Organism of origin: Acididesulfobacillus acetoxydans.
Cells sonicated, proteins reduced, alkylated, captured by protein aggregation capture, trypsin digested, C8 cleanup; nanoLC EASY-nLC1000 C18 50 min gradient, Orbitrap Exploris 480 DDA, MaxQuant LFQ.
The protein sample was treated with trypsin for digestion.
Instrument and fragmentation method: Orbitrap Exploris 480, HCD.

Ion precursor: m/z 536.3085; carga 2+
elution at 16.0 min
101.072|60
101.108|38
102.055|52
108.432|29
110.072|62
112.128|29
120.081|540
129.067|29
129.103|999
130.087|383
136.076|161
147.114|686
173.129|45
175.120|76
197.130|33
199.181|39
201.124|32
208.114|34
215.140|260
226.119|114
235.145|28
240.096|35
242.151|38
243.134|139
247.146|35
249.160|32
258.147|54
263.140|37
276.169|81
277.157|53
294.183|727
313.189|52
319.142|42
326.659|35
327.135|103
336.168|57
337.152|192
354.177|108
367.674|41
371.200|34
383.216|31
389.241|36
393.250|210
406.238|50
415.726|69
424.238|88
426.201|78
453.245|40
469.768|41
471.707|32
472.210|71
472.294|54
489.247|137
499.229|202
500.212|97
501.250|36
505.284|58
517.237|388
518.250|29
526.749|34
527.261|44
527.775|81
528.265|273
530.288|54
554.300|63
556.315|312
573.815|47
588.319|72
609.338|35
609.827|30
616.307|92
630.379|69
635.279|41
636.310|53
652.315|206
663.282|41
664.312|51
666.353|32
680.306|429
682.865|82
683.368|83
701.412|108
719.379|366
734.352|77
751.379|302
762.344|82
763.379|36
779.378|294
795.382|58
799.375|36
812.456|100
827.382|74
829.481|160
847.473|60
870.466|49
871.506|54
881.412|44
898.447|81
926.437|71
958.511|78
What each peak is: 147.114 [y1 +K], 389.241 [y3 +LE], 630.379 [y5 +IQ], 701.412 [y6 +A], 829.481 [y7 +Q], 958.511 [y8 +E], 243.134 [b2 +LE], 683.368 [b6], 129.103 [y1-18], 130.087 [y1-17], 258.147 [y2-18], 812.456 [y7-17], 406.238 [y7-18^2], 666.353 [b6-17], 215.140 [a2], 101.072 [immonium Q], 101.108 [immonium K], 102.055 [immonium E]
Proposed peptide: LEQAIQLEK 99%
Modified residues: none
Theoretical neutral mass: 1070.5972 Da
Error: +4.9 ppm
Bonds covered: 6 of 8
Species: Acididesulfobacillus acetoxydans
Neutral mass: 1070.602 Da
Order not fixed by the main ion series: I5-Q6, L7-E8